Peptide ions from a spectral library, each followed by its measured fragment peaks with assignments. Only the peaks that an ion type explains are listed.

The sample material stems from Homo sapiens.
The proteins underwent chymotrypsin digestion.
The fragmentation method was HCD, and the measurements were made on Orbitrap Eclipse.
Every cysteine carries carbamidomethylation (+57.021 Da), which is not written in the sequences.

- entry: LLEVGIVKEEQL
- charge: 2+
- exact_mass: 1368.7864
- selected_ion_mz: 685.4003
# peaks
132.102 -- 23 y1
199.180 -- 100 a2
227.175 -- 90 b2
242.150 -- 25 y2-H2O
243.134 -- 29 y2-NH3
270.181 -- 12 internal-VGI
356.218 -- 49 b3
646.340 -- 26 y5
745.408 -- 30 y6
915.513 -- 57 y8
1014.580 -- 25 y9
1125.605 -- 13 y10-H2O
1126.592 -- 12 y10-NH3
1143.621 -- 19 y10
END
Estimated confidence: 99%

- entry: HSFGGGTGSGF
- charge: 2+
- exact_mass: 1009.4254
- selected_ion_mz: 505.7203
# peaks
120.081 -- 61 F immonium
127.050 -- 4 internal-GS-H2O
145.061 -- 5 internal-GS
166.086 -- 100 y1
197.103 -- 4 a2
205.097 -- 4 y2-H2O
223.108 -- 64 y2
225.098 -- 28 b2
310.140 -- 6 y3
313.638 -- 21 b7-H2O^2
322.644 -- 4 b7^2
342.150 -- 10 b8-H2O^2
349.151 -- 13 y4-H2O
354.154 -- 5 b3-H2O
372.167 -- 9 b3
385.665 -- 5 b9-H2O^2
429.189 -- 7 b4
486.210 -- 13 b5
496.716 -- 3 precursor-H2O^2
515.238 -- 4 a6
543.232 -- 23 b6
616.283 -- 6 a7
626.269 -- 13 b7-H2O
644.279 -- 14 b7
673.305 -- 6 a8
683.290 -- 13 b8-H2O
701.300 -- 20 b8
760.337 -- 8 a9
770.321 -- 19 b9-H2O
788.332 -- 19 b9
817.358 -- 9 a10
827.342 -- 18 b10-H2O
845.353 -- 20 b10
END
Estimated confidence: 99%

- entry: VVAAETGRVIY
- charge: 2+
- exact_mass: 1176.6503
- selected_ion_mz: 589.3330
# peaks
136.076 -- 4 Y immonium
143.082 -- 4 internal-AA
143.118 -- 2 internal-VA-CO
171.113 -- 4 internal-VA
171.149 -- 54 a2
182.081 -- 5 y1
199.144 -- 35 b2
242.150 -- 3 internal-VAA
270.182 -- 14 b3
272.125 -- 2 internal-AAE
341.220 -- 3 b4
371.192 -- 2 internal-VAAE
392.718 -- 2 b8^2
607.357 -- 9 y5
708.405 -- 27 y6
784.427 -- 6 b8
819.439 -- 4 y7-H2O
837.448 -- 24 y7
855.502 -- 4 a9
883.497 -- 7 b9
908.485 -- 32 y8
961.505 -- 3 y9-H2O
979.522 -- 100 y9
1078.592 -- 4 y10
END
Estimated confidence: 99%

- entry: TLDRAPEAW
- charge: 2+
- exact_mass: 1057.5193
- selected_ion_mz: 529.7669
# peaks
159.092 -- 25 W immonium
187.144 -- 53 a2
205.097 -- 55 y1
215.139 -- 14 b2
227.103 -- 8 internal-PE
276.134 -- 22 y2
486.268 -- 15 b4
557.304 -- 15 b5
729.367 -- 8 y6
755.405 -- 29 a7
783.401 -- 100 b7
826.441 -- 41 a8
836.427 -- 6 b8-H2O
844.395 -- 53 y7
854.435 -- 67 b8
957.479 -- 5 y8
END
Estimated confidence: 99%